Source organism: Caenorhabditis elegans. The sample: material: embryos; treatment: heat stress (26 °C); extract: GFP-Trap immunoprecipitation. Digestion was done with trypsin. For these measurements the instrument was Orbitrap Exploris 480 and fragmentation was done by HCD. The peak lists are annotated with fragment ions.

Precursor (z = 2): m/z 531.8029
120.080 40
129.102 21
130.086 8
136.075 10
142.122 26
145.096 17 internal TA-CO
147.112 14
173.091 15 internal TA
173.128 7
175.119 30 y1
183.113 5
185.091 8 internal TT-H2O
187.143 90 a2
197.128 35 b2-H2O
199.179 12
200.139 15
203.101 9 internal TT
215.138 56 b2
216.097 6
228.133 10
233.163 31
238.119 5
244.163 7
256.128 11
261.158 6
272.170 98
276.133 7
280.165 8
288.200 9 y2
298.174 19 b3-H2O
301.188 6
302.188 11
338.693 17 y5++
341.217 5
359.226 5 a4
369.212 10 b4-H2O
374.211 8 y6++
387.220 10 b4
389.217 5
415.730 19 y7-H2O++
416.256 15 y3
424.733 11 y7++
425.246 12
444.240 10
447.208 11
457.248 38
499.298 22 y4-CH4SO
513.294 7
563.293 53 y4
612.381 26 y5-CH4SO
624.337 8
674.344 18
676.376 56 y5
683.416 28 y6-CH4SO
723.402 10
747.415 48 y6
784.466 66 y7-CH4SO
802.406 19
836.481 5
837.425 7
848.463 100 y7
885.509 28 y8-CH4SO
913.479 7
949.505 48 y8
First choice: ITTAIM[+15.9949]QIR
Confidence: almost certain, 99%
Lower-ranked matches: none found
PTMs: oxidation on M6 | Elemental formula: C45H83N13O14S | Calculated monoisotopic mass: 1061.5903 Da | Explained intensity: 62% | Cleavages seen: 8 of 8 | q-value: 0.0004 | Precursor neutral mass: 1061.591 Da | Order taken from the database: none